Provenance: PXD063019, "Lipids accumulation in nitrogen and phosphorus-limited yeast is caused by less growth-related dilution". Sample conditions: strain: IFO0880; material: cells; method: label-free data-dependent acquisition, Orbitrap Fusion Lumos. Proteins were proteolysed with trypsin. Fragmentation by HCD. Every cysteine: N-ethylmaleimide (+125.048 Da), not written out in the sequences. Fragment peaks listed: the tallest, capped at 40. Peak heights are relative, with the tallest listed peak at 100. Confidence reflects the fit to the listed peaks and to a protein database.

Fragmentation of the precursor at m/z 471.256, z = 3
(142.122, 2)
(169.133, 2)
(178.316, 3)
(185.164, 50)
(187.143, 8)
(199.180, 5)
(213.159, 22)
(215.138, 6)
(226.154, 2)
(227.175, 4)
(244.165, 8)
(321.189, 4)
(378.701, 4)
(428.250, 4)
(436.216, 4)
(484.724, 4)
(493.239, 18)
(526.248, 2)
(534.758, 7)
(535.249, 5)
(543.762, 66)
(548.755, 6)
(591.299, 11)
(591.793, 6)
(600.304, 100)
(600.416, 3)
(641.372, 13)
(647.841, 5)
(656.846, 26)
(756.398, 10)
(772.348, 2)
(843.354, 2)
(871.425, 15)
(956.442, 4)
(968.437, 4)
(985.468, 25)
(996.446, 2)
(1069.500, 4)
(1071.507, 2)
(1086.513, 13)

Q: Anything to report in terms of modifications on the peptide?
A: No, there is none to report.

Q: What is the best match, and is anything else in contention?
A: VLLTNDDGRPSPK (0.99)

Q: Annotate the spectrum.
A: 244.165 y2, 428.250 y4, 641.372 y6, 321.189 y6++, 756.398 y7, 378.701 y7++, 871.425 y8, 436.216 y8++, 985.468 y9, 493.239 y9++, 1086.513 y10, 543.762 y10++, 600.304 y11++, 656.846 y12++, 213.159 b2, 226.154 y2-H2O, 968.437 y9-NH3, 484.724 y9-NH3++, 534.758 y10-H2O++, 535.249 y10-NH3++, 591.299 y11-H2O++, 591.793 y11-NH3++, 647.841 y12-H2O++, 185.164 a2, 187.143 int(LT-CO), 199.180 int(LL-CO), 215.138 int(LT), 227.175 int(LL)

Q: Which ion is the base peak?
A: The peak at m/z 600.304 is y11++: the last 11 residues (LTNDDGRPSPK), charge 2+.

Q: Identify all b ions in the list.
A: b2.